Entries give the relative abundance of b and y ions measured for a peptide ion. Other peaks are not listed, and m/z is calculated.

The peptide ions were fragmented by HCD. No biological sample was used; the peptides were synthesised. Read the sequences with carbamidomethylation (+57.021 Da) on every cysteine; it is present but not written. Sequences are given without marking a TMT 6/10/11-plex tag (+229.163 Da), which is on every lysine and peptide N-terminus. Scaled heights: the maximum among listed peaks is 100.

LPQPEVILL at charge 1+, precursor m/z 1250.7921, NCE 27
343.254|48[b1] 440.307|4[b2] 568.366|75[b3] 665.418|4[b4]
683.434|32[y6] 794.461|27[b5] 893.529|57[b6] 908.545|100[y8]
1006.613|74[b7] 1119.698|60[b8]

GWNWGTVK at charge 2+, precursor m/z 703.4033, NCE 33
287.192|47[b1] 376.276|100[y1] 473.271|47[b2] 475.344|34[y2]
560.311|3[y7++] 576.392|25[y3] 587.314|67[b3] 633.413|90[y4]
773.393|39[b4] 819.493|44[y5] 830.415|16[b5] 931.462|26[b6]
933.536|39[y6] 1030.531|28[b7] 1119.615|13[y7]

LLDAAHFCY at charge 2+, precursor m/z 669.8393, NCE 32
342.112|11[y2] 343.254|4[b1] 425.753|49[b6++] 456.338|3[b2]
489.180|4[y3] 499.287|12[b7++] 571.365|21[b3] 579.302|10[b8++]
626.239|5[y4] 642.402|23[b4] 713.440|100[b5] 768.313|2[y6]
850.498|18[b6] 997.567|2[b7]

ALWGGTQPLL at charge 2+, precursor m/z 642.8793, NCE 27
245.186|6[y2] 342.239|82[y3] 414.291|5[b2] 470.297|1[y4]
600.371|8[b3] 657.392|5[b4] 714.414|8[b5] 815.461|11[b6]
943.520|100[b7] 1153.657|1[b9]

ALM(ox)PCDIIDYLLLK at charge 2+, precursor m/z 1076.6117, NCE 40
301.207|84[b1] 376.276|100[y1] 414.291|85[b2] 489.360|38[y2]
561.327|23[b3] 602.444|30[y3] 715.528|16[y4] 878.591|26[y5]
933.437|15[b6] 993.618|15[y6] 1046.521|4[b7] 1106.702|9[y7]
1159.605|1[b8] 1219.786|5[y8] 1274.632|5[b9] 1334.813|3[y9]
1437.696|2[b10] 1494.844|1[y10] 1591.897|4[y11]

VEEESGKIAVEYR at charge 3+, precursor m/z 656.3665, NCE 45
175.119|74[y1] 329.239|28[b1] 338.182|100[y2] 458.281|30[b2]
467.225|7[y3] 566.293|7[y4] 582.851|3[y8++] 587.324|27[b3]
609.343|49[b7++] 626.367|4[y9++] 637.330|15[y5] 665.885|21[b8++]
690.888|2[y10++] 701.403|21[b9++] 716.366|20[b4] 750.414|12[y6]
750.937|4[b10++] 755.409|3[y11++] 803.398|9[b5] 815.459|7[b11++]
819.930|4[y12++] 860.420|10[b6] 896.990|4[b12++] 1164.694|2[y8]
1217.678|2[b7] 1251.726|3[y9] 1380.768|2[y10] 1638.854|5[y12]

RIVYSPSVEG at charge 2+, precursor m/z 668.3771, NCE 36
205.082|7[y2] 304.150|5[y3] 386.271|7[b1] 424.763|17[b5++]
473.290|12[b6++] 488.235|9[y5] 499.355|2[b2] 516.806|100[b7++]
566.340|33[b8++] 575.267|1[y6] 598.424|5[b3] 630.861|42[b9++]
761.487|7[b4] 848.519|12[b5] 1032.604|24[b7] 1131.672|4[b8]

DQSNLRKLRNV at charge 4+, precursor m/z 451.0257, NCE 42
118.086|9[y1] 232.129|4[y2] 345.197|100[b1] 388.230|7[y3]
429.790|19[y5++] 434.263|5[b7+++] 471.957|15[b8+++] 473.256|54[b2]
486.302|20[y10+++] 501.314|13[y4] 523.991|2[b9+++] 560.288|20[b3]
650.891|5[b7++] 674.331|16[b4] 707.433|3[b8++] 787.415|2[b5]

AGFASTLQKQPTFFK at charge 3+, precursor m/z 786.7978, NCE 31
301.207|17[b1] 376.276|33[y1] 505.297|11[b3] 523.344|11[y2]
576.334|6[b4] 663.366|11[b5] 670.413|11[y3] 677.418|17[y7++]
681.911|39[b9++] 741.448|11[y8++] 745.940|100[b10++] 764.414|28[b6]
771.460|17[y4] 797.990|6[y9++] 844.990|17[b12++] 848.514|11[y10++]
868.513|83[y5] 877.498|11[b7] 892.030|11[y11++] 918.525|11[b13++]
927.548|17[y12++] 992.059|17[b14++] 996.572|17[y6] 1001.082|11[y13++]
1005.557|6[b8] 1029.593|22[y14++]

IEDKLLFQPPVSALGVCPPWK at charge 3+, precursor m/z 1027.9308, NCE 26
330.208|3[y3++] 376.276|6[y1] 378.734|30[y4++] 458.749|12[y5++]
472.297|1[b2] 529.337|4[b5++] 585.879|10[b6++] 587.324|9[b3]
593.336|3[y8++] 659.408|27[y3] 723.442|99[b8++] 756.461|77[y4]
771.968|17[b9++] 818.958|100[y13++] 820.495|3[b10++] 870.029|29[b11++]
882.987|3[y14++] 913.545|16[b12++] 916.491|36[y5] 949.064|23[b13++]
1005.606|32[b14++] 1015.560|5[y6] 1034.116|25[b15++] 1072.581|27[y7]
1083.651|35[b16++] 1163.666|38[b17++] 1170.750|4[b6] 1185.665|9[y8]
1248.234|3[y18++] 1256.702|4[y9] 1305.748|3[y19++] 1317.818|6[b7]
1343.734|6[y10] 1445.877|23[b8] 1539.855|4[y12] 1636.908|4[y13]

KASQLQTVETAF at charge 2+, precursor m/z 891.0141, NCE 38
166.086|10[y1] 237.123|6[y2] 557.853|100[b6++] 587.428|11[b1]
608.377|63[b7++] 657.911|12[b8++] 722.432|14[b9++] 745.497|4[b3]
772.956|2[b10++] 873.556|12[b4] 986.640|8[b5] 1114.698|7[b6]
1215.746|3[b7]

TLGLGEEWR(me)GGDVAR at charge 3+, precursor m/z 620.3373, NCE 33
175.119|32[y1] 246.156|2[y2] 331.218|8[b1] 345.224|59[y3]
372.709|2[y7++] 444.302|6[b2] 460.251|1[y4] 465.749|81[y8++]
501.323|8[b3] 517.273|2[y5] 530.270|20[y9++] 574.294|28[y6]
623.302|4[y11++] 643.359|6[b9++] 671.429|7[b5] 700.380|2[b11++]
708.355|10[y13++] 757.894|100[b12++] 764.897|13[y14++] 800.472|16[b6]
807.428|18[b13++] 842.946|31[b14++] 929.514|30[b7] 1115.593|2[b8]